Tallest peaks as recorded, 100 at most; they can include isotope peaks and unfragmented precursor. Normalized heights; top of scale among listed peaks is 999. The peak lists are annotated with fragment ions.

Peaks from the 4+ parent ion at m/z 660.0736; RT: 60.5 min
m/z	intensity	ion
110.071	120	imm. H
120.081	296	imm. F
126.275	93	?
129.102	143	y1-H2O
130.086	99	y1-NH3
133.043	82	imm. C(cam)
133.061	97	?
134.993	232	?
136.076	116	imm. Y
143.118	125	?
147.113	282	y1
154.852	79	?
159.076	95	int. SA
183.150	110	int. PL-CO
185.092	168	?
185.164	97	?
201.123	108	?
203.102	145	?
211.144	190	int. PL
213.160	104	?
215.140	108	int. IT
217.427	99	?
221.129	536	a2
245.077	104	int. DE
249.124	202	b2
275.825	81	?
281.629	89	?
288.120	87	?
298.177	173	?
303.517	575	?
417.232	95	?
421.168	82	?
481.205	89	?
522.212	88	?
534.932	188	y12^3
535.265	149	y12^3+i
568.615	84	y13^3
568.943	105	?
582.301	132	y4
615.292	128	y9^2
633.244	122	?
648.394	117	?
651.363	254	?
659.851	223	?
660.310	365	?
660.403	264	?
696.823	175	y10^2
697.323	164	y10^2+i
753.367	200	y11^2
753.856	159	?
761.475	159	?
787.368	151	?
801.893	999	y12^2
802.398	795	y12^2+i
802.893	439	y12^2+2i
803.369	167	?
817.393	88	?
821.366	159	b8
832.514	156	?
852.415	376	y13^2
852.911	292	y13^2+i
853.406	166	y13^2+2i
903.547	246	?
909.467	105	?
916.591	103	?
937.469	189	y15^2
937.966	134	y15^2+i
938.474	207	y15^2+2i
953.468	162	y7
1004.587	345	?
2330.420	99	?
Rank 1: TFSADELGITPLYFEHSFFC(+57.02)KK (0.99)
Error: +1.2 ppm
Backbone bonds with an ion: 11 of 21
Source protein: Sulfate adenylyltransferase (sat, A0ABT6T9I5)
Position in protein: 310-331
Order not fixed by the main ion series: T1-F2, S3-L7, F14-E15, H16-F18, F19-K21
Likely also present: TTLTAAITTVLSK, charge 2, m/z 660.39; its peaks: 203.10 b2; 417.23 b4; 648.39 y6; 761.48 y7; 832.51 y8; 903.55 y9

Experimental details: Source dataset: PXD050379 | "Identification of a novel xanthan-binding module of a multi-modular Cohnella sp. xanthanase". Sampled organism(s): Cohnella sp. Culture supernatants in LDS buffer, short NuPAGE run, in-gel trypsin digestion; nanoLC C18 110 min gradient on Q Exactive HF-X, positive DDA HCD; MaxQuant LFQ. Sample conditions: strain: 56 VKM B-36720; genome: JAZDQE000000000; material: culture supernatant (secretome); extract: in-gel tryptic digest. The digestion used trypsin. Dissociation method: HCD.